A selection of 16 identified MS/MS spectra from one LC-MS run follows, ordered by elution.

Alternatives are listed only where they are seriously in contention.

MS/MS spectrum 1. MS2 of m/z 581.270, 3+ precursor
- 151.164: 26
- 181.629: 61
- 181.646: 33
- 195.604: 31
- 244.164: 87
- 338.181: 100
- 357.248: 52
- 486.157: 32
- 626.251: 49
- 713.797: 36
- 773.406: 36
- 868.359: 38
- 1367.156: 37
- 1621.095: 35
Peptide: STHNDAAGNTDDSVLPK
Match confidence: 0.90
Protein: Transcription initiation factor TFIID subunit 4 (TAF4, P50105)
Explained peaks: y2 = 244.16, y3 = 357.25, y7 = 773.41, b6 = 626.25, b9 = 868.36

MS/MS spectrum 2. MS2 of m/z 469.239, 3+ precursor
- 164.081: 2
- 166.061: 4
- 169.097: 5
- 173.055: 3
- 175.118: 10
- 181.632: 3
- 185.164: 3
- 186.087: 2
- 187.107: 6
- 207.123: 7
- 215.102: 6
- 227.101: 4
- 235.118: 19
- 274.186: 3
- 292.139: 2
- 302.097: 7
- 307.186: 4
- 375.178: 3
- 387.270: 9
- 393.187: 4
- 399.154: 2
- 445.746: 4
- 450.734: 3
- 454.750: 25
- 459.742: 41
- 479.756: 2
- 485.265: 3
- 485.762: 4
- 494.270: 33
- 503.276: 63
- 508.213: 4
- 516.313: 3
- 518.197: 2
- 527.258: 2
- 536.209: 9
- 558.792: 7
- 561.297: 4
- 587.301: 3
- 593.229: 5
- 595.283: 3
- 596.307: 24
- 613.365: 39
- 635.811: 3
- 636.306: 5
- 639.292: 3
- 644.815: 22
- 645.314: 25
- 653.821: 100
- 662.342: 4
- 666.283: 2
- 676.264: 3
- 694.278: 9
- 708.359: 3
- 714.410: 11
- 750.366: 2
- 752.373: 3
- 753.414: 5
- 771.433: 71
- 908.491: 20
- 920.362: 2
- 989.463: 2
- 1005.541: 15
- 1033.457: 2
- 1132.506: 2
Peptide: VN[+0.9840]GEPHGTPEIVR
Match confidence: 0.99
Protein: ATP-dependent bile acid permease (YBT1, P32386)
Explained peaks: y1 = 175.12, y2 = 274.19, y3 = 387.27, y4 = 516.31, y5 = 613.37, y5^2 = 307.19, y6 = 714.41, y7 = 771.43, y8 = 908.49, y8^2 = 454.75, y9 = 1005.54, y9^2 = 503.28, y11^2 = 596.31, y12^2 = 653.82, b2 = 215.10, y8-H2O^2 = 445.75, y9-H2O^2 = 494.27, y10-H2O^2 = 558.79, y11-H2O^2 = 587.30, y12-H2O^2 = 644.82, a2 = 187.11, internal N[+0.9840]G = 173.06, internal PH-CO = 207.12, internal EP = 227.10, internal PH = 235.12, internal PHG = 292.14, internal N[+0.9840]GE = 302.10, internal PHGT = 393.19, y12-H2O^2 13C = 645.31

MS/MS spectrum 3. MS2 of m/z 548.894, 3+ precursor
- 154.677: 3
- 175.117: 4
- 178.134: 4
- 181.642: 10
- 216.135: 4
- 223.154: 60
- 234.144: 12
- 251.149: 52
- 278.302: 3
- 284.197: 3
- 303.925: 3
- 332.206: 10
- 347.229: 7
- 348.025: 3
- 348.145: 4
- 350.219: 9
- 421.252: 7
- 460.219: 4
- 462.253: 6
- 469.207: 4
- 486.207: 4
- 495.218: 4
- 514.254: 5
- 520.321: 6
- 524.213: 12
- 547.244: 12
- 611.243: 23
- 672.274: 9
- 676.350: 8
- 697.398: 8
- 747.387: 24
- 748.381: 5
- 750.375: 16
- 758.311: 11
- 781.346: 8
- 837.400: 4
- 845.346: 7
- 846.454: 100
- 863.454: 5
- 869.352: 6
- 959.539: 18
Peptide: NSHFDAQSFSSM[+15.9949]DR
Match confidence: 0.99
Protein: Vacuolar morphogenesis protein 6 (VAM6, Q07468)
Explained peaks: y1 = 175.12, y4 = 524.21, y5 = 611.24, y6 = 758.31, y7 = 845.35, b4 = 486.21, b6 = 672.27, y5-CH4SO = 547.24, y7-CH4SO = 781.35, b8-H2O = 869.35

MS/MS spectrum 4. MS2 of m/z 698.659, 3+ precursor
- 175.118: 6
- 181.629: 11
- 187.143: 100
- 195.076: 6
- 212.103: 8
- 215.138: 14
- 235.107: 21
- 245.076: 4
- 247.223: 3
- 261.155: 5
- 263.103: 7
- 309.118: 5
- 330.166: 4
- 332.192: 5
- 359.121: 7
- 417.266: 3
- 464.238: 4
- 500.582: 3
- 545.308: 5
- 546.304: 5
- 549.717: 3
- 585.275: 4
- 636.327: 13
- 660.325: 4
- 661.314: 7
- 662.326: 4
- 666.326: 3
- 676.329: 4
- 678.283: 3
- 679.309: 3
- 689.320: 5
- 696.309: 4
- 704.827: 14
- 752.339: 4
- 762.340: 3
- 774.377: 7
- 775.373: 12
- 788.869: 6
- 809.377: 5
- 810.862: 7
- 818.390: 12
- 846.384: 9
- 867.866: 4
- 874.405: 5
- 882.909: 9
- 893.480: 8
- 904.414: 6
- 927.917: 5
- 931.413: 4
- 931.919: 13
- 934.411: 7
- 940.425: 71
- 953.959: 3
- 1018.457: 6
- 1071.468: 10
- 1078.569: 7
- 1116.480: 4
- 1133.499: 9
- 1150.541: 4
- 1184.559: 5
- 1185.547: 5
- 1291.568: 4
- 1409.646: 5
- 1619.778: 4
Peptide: TIDENISHLHDNMQNANK
Match confidence: 0.99
Protein: Syntaxin VAM3 (VAM3, Q12241)
Explained peaks: y2 = 261.16, y3 = 332.19, y8 = 934.41, y9 = 1071.47, y10 = 1184.56, y11^2 = 661.31, y12^2 = 704.83, y14^2 = 818.39, y15^2 = 882.91, y16^2 = 940.43, b2 = 215.14, b3 = 330.17, y12-NH3^2 = 696.31, y14-H2O^2 = 809.38, y15-NH3^2 = 874.41, y16-H2O^2 = 931.41, y16-NH3^2 = 931.92, b13-NH3^2 = 752.34, a2 = 187.14, internal DE = 245.08, internal DEN = 359.12

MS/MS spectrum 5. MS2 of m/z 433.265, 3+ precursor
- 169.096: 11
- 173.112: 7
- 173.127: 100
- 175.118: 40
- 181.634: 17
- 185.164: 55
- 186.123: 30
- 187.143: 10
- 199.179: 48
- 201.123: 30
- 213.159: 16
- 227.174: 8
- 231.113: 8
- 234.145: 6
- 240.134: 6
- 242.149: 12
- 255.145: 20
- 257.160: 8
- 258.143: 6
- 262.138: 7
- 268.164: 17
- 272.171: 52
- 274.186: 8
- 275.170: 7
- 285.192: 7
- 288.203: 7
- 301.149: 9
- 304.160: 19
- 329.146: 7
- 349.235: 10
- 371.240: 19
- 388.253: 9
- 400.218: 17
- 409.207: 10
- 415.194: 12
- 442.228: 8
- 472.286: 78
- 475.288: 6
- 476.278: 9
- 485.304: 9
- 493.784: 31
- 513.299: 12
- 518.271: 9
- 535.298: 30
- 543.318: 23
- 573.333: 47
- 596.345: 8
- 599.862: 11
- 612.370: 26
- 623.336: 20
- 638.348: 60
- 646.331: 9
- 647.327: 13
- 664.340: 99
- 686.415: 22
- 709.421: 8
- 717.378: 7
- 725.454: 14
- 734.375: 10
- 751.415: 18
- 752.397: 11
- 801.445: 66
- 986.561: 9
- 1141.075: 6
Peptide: VLVK[+57.0215]DITTVPR
Match confidence: 0.90
Protein: Vacuolar protein sorting/targeting protein VPS10 (PEP1, P32319)
Explained peaks: y1 = 175.12, y2 = 272.17, y3 = 371.24, y3^2 = 186.12, y4 = 472.29, y5 = 573.33, y6 = 686.42, y7 = 801.45, y8 = 986.56, y8^2 = 493.78, y9^2 = 543.32, y10^2 = 599.86, b2 = 213.16, b5 = 612.37, b6 = 725.45, y2-NH3 = 255.15, a2 = 185.16, internal TV-CO = 173.13, internal TV = 201.12, internal VK[+57.0215] = 285.19, internal K[+57.0215]D = 301.15, internal VK[+57.0215]D = 400.22, internal LVK[+57.0215]D = 513.30

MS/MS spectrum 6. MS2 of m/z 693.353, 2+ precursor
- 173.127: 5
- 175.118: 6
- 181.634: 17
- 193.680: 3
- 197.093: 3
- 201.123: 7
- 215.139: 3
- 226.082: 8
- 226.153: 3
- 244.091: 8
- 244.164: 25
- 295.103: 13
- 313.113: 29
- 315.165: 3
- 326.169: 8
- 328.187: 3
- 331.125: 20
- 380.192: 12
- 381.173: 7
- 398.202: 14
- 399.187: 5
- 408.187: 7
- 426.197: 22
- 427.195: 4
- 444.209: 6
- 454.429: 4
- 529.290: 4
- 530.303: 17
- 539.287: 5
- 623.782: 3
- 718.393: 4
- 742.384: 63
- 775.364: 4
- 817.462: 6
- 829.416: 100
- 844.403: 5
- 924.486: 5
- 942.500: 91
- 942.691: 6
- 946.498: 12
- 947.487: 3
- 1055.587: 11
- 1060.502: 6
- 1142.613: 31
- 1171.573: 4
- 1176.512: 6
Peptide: ENSILSPDQNIR
Match confidence: 0.99
Protein: Importin subunit beta-1 (KAP95, Q06142)
Explained peaks: y1 = 175.12, y4 = 530.30, y6 = 742.38, y7 = 829.42, y8 = 942.50, y9 = 1055.59, y10 = 1142.61, b2 = 244.09, b3 = 331.13, b4 = 444.21, y8-H2O = 924.49, b2-H2O = 226.08, b3-H2O = 313.11, b4-H2O = 426.20, b5-H2O = 539.29, internal SI-CO = 173.13, internal SI = 201.12, internal NSI = 315.17

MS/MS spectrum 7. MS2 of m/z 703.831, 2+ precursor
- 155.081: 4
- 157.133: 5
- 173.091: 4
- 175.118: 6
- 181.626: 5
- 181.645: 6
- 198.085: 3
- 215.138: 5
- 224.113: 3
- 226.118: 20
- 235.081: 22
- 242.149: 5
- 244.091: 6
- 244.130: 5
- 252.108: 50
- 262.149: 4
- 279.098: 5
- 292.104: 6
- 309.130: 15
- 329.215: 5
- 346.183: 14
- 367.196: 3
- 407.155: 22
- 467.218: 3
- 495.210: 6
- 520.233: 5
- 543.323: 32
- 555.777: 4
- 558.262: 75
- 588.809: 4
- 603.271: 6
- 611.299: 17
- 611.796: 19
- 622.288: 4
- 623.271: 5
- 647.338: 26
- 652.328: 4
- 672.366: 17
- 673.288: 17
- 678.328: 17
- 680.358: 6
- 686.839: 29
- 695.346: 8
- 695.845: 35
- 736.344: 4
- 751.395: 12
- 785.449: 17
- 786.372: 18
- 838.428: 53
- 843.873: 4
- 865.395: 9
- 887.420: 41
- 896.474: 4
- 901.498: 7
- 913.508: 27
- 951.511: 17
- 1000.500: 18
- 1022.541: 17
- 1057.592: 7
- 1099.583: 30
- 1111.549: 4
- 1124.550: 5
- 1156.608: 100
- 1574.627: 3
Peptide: YDQLTIDPN[+0.9840]GNR
Match confidence: 0.98
Protein: ATP-dependent bile acid permease (YBT1, P32386)
Explained peaks: y1 = 175.12, y3 = 346.18, y5 = 558.26, y6 = 673.29, y7 = 786.37, y8 = 887.42, y9 = 1000.50, b2 = 279.10, b3 = 407.16, y10-H2O^2 = 555.78, b5-H2O = 603.27

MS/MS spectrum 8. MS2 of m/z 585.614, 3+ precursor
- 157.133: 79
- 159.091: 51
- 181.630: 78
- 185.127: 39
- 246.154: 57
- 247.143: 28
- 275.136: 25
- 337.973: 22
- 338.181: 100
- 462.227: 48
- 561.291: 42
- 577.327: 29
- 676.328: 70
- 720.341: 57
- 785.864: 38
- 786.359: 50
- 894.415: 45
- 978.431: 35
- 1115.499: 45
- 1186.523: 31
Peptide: AIMGPVAHTNFYDYR
Match confidence: 0.90
Protein: Putative uncharacterized protein YHR045W (YHR045W, P38775)
Explained peaks: y2 = 338.18, y7 = 978.43, y8 = 1115.50, y9 = 1186.52, y12^2 = 720.34, y13^2 = 785.86, b2 = 185.13, b11-H2O^2 = 561.29, a2 = 157.13, y13^2 13C = 786.36

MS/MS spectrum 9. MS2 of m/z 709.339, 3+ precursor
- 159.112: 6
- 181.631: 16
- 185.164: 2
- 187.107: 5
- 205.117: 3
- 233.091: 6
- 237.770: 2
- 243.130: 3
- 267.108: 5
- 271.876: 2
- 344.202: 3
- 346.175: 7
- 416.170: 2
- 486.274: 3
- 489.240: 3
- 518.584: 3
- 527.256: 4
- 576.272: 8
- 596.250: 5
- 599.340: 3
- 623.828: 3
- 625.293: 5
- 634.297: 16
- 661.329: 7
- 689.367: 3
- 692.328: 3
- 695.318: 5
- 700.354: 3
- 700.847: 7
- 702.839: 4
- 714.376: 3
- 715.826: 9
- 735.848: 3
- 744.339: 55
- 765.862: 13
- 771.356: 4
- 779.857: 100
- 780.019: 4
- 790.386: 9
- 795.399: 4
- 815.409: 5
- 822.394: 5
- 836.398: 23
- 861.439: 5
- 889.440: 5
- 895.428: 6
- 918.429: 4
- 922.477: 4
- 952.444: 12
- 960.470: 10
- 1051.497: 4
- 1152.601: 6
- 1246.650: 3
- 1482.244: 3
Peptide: RISLEDHAESEYGAIYSVS
Match confidence: 0.99
Protein: V-type proton ATPase catalytic subunit A (VMA1, P17255)
Explained peaks: y2 = 205.12, b6 = 714.38, b8 = 922.48, b11^2 = 634.30, b12^2 = 715.83, b13^2 = 744.34, b14^2 = 779.86, b15^2 = 836.40, y2-H2O = 187.11, b11-H2O^2 = 625.29, b17-H2O^2 = 952.44, internal LE = 243.13

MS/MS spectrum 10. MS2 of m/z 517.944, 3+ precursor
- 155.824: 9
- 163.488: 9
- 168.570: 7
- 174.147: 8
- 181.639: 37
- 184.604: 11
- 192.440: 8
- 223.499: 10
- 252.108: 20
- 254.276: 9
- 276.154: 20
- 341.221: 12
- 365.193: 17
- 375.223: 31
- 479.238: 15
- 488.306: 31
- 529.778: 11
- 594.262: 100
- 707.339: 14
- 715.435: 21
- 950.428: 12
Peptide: HNLNDLENIIVEK selected as M+1
Match confidence: 0.99
Protein: Vacuolar membrane protein PEP3 (PEP3, P27801)
Explained peaks: y2 = 276.15, y3 = 375.22, y4 = 488.31, y6 = 715.44, b2 = 252.11, b3 = 365.19, b4 = 479.24, b5 = 594.26, b6 = 707.34, b8 = 950.43

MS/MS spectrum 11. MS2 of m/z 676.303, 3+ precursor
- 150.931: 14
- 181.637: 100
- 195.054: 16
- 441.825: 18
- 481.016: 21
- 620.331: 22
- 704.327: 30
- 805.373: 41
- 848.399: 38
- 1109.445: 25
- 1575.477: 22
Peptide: SEDPFRDDFITDEDAVR
Match confidence: 0.90
Protein: Ectonucleotide pyrophosphatase/phosphodiesterase 1 (NPP1, P25353)
Explained peaks: y6 = 704.33, y7 = 805.37, y14^2 = 848.40, b9 = 1109.45

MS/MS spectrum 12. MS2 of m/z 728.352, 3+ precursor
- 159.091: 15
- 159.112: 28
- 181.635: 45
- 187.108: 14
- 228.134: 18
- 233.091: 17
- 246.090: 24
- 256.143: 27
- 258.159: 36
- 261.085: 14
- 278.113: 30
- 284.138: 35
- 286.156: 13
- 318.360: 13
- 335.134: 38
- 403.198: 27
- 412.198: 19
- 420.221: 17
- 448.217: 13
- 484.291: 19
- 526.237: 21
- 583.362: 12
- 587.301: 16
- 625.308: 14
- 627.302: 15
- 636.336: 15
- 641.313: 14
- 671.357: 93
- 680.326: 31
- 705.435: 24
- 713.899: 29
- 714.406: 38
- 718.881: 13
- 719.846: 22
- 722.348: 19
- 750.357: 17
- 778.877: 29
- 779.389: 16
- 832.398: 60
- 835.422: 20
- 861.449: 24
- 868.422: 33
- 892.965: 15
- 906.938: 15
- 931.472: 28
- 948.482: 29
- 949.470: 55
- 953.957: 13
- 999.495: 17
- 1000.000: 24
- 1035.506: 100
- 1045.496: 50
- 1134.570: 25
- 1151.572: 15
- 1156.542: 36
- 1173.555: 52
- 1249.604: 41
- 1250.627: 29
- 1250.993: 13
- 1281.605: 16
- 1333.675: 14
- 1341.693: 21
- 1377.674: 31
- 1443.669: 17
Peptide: YNGIMNLQDVSSYDVHVTK
Match confidence: 0.99
Protein: Glutathione hydrolase proenzyme (ECM38, Q05902)
Explained peaks: y4 = 484.29, y5 = 583.36, y7 = 861.45, y8 = 948.48, y9 = 1035.51, y10 = 1134.57, y11 = 1249.60, y11^2 = 625.31, y12 = 1377.67, y15^2 = 868.42, b2 = 278.11, b3 = 335.13, b4 = 448.22, y12-H2O^2 = 680.33, b2-NH3 = 261.09, a4 = 420.22, precursor-H2O^3 = 722.35

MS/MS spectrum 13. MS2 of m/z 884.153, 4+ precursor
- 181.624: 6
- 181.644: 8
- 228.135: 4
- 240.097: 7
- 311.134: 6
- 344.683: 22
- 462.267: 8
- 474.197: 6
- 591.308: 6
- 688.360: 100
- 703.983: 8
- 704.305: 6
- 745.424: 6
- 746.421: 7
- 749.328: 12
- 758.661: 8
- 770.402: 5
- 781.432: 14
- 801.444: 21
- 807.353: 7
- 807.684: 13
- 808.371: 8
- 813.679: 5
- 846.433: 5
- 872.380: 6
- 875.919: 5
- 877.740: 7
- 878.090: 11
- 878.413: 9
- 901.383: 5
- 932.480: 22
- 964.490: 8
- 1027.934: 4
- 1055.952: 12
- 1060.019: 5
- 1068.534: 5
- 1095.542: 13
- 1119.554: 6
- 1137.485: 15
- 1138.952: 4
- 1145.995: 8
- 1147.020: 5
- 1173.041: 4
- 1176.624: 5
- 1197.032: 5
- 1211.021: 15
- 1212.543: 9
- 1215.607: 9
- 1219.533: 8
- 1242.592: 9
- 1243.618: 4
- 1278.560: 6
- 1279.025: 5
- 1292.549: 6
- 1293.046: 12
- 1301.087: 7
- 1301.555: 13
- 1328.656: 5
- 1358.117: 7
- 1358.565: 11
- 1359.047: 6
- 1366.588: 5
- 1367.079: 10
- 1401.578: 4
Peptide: QQAYYISEQTSHHPPEC[+57.0215]AYFYMIPESSIR selected as M+1
Match confidence: 0.90
Protein: Oxysterol-binding protein homolog 6 (OSH6, Q02201)
Explained peaks: y4 = 462.27, y5 = 591.31, y6 = 688.36, y6^2 = 344.68, y7 = 801.44, y8 = 932.48, y9 = 1095.54, b10 = 1212.54, b19^2 = 1146.00, b20^2 = 1219.53, b22^2 = 1366.59, b2-NH3 = 240.10, b3-NH3 = 311.13, b4-NH3 = 474.20, b18-NH3^2 = 1055.95, b19-NH3^2 = 1137.49, b20-NH3^2 = 1211.02, b21-NH3^2 = 1292.55, b21-NH3^2 13C = 1293.05, b22^2 13C = 1367.08

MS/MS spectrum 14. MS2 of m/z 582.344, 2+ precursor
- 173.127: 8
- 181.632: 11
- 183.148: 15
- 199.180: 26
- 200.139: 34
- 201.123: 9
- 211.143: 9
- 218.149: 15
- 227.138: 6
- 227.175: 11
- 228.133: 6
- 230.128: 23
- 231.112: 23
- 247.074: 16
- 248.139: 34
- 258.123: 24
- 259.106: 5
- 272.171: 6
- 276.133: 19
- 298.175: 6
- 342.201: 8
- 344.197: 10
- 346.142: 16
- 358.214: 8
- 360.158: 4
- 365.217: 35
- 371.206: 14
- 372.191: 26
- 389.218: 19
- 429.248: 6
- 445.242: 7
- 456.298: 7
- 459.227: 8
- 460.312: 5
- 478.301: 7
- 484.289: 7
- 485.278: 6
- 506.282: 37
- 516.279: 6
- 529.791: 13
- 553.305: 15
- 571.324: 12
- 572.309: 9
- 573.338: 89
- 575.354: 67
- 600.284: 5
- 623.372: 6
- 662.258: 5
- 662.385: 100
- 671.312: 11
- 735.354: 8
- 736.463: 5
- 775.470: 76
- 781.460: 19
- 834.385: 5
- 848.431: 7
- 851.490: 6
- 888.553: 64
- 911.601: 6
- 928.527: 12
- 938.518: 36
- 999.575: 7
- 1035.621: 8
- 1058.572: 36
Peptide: QFLLSPIFAK
Match confidence: 0.99
Protein: SAGA complex/NuA4 acetyltransferase complex subunit TRA1 (TRA1, P38811)
Explained peaks: y2 = 218.15, y3 = 365.22, y4 = 478.30, y5 = 575.35, y6 = 662.39, y7 = 775.47, y8 = 888.55, y9 = 1035.62, b2 = 276.13, b3 = 389.22, y2-H2O = 200.14, y2-NH3 = 201.12, b2-H2O = 258.12, b2-NH3 = 259.11, b3-H2O = 371.21, b3-NH3 = 372.19, b4-H2O = 484.29, b4-NH3 = 485.28, b5-H2O = 571.32, b5-NH3 = 572.31, b7-H2O = 781.46, b8-H2O = 928.53, a2 = 248.14, precursor-H2O^2 = 573.34, internal PI-CO = 183.15, internal LL-CO = 199.18, internal PI = 211.14, internal LL = 227.18, internal LSP = 298.18, internal PIF = 358.21, internal PIFA = 429.25, internal SPIF = 445.24

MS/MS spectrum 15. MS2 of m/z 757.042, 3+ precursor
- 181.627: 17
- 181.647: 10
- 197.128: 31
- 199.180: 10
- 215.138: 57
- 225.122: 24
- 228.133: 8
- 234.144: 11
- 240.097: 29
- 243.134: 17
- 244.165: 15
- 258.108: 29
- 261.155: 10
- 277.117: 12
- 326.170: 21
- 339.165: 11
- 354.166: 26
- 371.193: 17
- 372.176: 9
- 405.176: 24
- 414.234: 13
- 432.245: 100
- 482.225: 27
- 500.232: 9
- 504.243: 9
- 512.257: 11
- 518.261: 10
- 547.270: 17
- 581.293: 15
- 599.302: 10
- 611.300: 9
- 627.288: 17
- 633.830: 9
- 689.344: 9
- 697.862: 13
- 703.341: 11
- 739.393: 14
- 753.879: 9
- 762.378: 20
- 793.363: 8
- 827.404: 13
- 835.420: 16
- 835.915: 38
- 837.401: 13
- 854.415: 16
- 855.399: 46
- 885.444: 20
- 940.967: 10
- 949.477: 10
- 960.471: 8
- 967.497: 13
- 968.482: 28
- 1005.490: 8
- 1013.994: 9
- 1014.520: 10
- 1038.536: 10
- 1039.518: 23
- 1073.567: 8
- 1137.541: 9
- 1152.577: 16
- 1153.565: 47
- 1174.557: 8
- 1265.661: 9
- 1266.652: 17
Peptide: ELEQVFEQINAIVEN[+0.9840]HNNK
Match confidence: 0.90
Competing matches: ELEQVFEQINAIVENHN[+0.9840]NK 0.05
Positional isomers that this scan does not fully resolve.
Protein: Probable intramembrane protease YKL100C (YKL100C, P34248)
Explained peaks for the first candidate: y2 = 261.16, y4 = 512.26, y5 = 627.29, y7 = 855.40, y8 = 968.48, y9 = 1039.52, y10 = 1153.57, y11 = 1266.65, y11^2 = 633.83, y12^2 = 697.86, y13^2 = 762.38, y14^2 = 835.92, y15^2 = 885.44, y16^2 = 949.48, y17^2 = 1013.99, b2 = 243.13, b3 = 372.18, b4 = 500.23, b5 = 599.30, y7-H2O = 837.40, y12-NH3^2 = 689.34, y14-NH3^2 = 827.40, y16-NH3^2 = 940.97, y17-NH3^2 = 1005.49, b2-H2O = 225.12, b3-H2O = 354.17, b4-H2O = 482.23, b5-H2O = 581.29, a2 = 215.14, internal QV = 228.13, internal EQ-H2O = 240.10, internal EQ = 258.11, internal FE = 277.12, internal LEQ = 371.19, internal FEQ = 405.18, internal EQVF = 504.24, internal FEQI = 518.26

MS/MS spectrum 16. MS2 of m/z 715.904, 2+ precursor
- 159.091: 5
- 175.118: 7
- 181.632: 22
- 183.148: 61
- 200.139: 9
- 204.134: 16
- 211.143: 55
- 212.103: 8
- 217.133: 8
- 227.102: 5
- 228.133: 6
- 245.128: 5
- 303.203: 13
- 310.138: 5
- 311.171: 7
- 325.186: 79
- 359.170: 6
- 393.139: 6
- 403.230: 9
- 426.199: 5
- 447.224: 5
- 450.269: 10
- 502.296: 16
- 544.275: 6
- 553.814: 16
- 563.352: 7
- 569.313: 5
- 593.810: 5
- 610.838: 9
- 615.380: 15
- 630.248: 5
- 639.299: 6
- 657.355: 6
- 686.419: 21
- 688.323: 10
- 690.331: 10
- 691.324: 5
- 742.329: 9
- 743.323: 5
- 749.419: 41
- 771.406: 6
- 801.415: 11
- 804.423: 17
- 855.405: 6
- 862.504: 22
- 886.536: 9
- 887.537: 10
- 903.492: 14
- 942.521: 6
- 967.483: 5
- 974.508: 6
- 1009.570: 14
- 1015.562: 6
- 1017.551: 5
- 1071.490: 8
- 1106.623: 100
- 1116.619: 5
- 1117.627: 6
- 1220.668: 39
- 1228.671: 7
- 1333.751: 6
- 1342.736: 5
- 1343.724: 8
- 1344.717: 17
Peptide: PLNPFLGELFVGK
Match confidence: 0.99
Protein: Oxysterol-binding protein homolog 4 (KES1, P35844)
Explained peaks: y2 = 204.13, y3 = 303.20, y4 = 450.27, y5 = 563.35, y7 = 749.42, y8 = 862.50, y9 = 1009.57, y10 = 1106.62, y10^2 = 553.81, y11 = 1220.67, y11^2 = 610.84, y12 = 1333.75, b2 = 211.14, b3 = 325.19, b5 = 569.31, a2 = 183.15, internal LN-CO = 200.14, internal NP = 212.10, internal PF-CO = 217.13, internal LN = 228.13, internal PF = 245.13, internal NPF = 359.17, internal FLGE = 447.22, internal PFLGE = 544.28, internal PFLGEL = 657.36

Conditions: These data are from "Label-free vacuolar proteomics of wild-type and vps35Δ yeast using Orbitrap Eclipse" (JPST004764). The sample originates from Saccharomyces cerevisiae. The study asks which proteins, especially retromer cargoes, accumulate in the vacuole when the retromer subunit Vps35 is missing. Vacuoles were isolated from wild-type and vps35 deletion budding yeast grown to stationary phase and compared by label-free proteomics. Experimental condition: strain: BY4741; material: isolated vacuoles; genotype: vps35 deletion; time: stationary phase. Digestion of the proteins employed trypsin. Run on Orbitrap Eclipse, fragmented with HCD.